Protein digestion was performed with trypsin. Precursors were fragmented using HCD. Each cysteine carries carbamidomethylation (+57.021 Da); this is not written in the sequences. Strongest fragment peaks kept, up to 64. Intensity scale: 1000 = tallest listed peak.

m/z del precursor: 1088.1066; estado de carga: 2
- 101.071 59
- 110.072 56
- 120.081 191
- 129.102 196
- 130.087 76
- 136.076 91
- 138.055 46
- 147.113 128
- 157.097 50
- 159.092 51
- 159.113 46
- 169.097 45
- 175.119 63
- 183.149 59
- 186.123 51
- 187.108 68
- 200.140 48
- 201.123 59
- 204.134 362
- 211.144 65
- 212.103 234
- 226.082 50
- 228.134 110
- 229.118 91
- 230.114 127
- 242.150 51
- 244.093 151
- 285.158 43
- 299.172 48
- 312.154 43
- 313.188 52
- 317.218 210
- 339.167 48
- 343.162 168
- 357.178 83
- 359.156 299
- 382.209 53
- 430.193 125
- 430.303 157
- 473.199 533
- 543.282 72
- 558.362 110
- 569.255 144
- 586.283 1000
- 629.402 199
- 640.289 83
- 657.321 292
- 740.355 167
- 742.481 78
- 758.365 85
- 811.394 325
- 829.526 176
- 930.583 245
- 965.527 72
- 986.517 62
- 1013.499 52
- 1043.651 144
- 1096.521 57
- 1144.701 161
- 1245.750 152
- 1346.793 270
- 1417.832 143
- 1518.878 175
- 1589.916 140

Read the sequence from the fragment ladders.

The precursor has m/z 1088.1066 and charge 2+, which gives a neutral mass of 2174.199 Da.

Beginning at water plus a proton (19.018), read the y ions from the C-terminus:
y1 147.113: +128.095 = K
y2 204.134: +57.021 = G
y3 317.218: +113.084 = L/I
y4 430.303: +113.085 = L/I
y5 558.362: +128.059 = Q
y6 629.402: +71.040 = A
y7 742.481: +113.079 = L/I
y 1043.651: +301.170 = residues left unassigned
y 1144.701: +101.050 = T
y 1245.750: +101.049 = T
y 1346.793: +101.043 = T
y 1417.832: +71.039 = A
y 1518.878: +101.046 = T
y 1589.916: +71.038 = A
Last y ion to whole peptide (MH+): 585.29 = residues left unassigned

b series, N-terminal residue first, counted from a proton (1.007):
b2 230.114: +229.107 = a mass that would fit Q + T
b3 359.156: +129.042 = E
b4 473.199: +114.043 = N
b5 586.283: +113.084 = L/I
b6 657.321: +71.038 = A
b7 758.365: +101.044 = T

So far the sequence reads [gap 229.107]ENLATATTT[gap 301.170]LAQLLGK, with masses in place of the unread parts. L stands for leucine or isoleucine, which have the same mass.

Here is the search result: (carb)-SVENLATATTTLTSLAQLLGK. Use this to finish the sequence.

(carb)-SV weighs 229.106, for the gap of 229.107.
LTS weighs 301.164, for the gap of 301.170.
The peptide's calculated mass is 2174.179 Da.

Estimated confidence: 0.90
Peak labels: 101.071: Q immonium | 129.102: y1-H2O | 130.087: y1-NH3 | 147.113: y1 | 186.123: y2-H2O | 187.108: y2-NH3 | 200.140: internal-NL-CO | 201.123: internal-SL | 204.134: y2 | 212.103: b2-H2O | 226.082: internal-EN-H2O | 228.134: internal-NL | 229.118: internal-VE | 230.114: b2 | 242.150: internal-QL | 244.093: internal-EN | 299.172: internal-NLA | 313.188: internal-LAQ | 317.218: y3 | 339.167: internal-ENL-H2O | 343.162: internal-VEN | 357.178: internal-ENL | 359.156: b3 | 430.303: y4 | 473.199: b4 | 558.362: y5 | 569.255: b5-NH3 | 586.283: b5 | 629.402: y6 | 640.289: b6-NH3 | 657.321: b6 | 740.355: b7-H2O | 742.481: y7 | 758.365: b7 | 811.394: b8-H2O | 1013.499: b10-H2O | 1043.651: y10 | 1144.701: y11 | 1245.750: y12 | 1346.793: y13 | 1417.832: y14 | 1518.878: y15 | 1589.916: y16